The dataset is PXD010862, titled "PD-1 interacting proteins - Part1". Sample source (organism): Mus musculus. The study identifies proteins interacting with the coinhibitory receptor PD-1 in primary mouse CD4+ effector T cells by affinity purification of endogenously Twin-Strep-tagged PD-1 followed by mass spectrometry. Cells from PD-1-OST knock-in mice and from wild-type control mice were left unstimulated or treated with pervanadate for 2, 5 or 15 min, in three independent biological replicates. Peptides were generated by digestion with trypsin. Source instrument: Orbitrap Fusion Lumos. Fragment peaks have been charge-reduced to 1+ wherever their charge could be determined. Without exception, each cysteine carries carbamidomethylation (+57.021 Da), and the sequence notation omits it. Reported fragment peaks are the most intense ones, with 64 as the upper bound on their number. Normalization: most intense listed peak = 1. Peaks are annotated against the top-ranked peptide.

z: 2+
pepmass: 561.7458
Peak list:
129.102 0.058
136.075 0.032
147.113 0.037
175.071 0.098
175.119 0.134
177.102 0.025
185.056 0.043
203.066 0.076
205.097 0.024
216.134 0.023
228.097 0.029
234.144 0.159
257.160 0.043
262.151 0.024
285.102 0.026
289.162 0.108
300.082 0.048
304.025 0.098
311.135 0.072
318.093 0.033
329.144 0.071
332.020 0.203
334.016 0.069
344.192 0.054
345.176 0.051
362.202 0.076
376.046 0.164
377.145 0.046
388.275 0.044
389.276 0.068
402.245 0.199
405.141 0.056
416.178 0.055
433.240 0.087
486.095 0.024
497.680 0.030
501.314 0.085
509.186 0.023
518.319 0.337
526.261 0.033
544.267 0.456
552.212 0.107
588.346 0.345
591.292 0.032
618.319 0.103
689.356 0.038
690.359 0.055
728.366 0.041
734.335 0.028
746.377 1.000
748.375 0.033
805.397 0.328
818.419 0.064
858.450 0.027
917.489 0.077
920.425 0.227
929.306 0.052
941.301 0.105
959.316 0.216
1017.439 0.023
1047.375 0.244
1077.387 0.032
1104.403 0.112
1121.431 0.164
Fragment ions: [(175.119, "y1"), (289.162, "y2"), (402.245, "y3"), (501.314, "y4"), (588.346, "y5"), (748.375, "y6"), (805.397, "y7"), (920.425, "y8"), (203.066, "b2"), (318.093, "b3"), (185.056, "b2-H2O"), (300.082, "b3-H2O"), (175.071, "a2")]
Peptide call: DSDGCSVINR
Estimated confidence: 0.99
Mods: only the fixed ones; Calculated mass: 1121.4771 Da; Error: -0.1 ppm; Share of listed intensity explained: 26%; Bonds covered: 8 of 9; From protein: Rho GTPase-activating protein 11A (Arhgap11a, Q80Y19); Protein positions: 444-453; Protein's organism: Mus musculus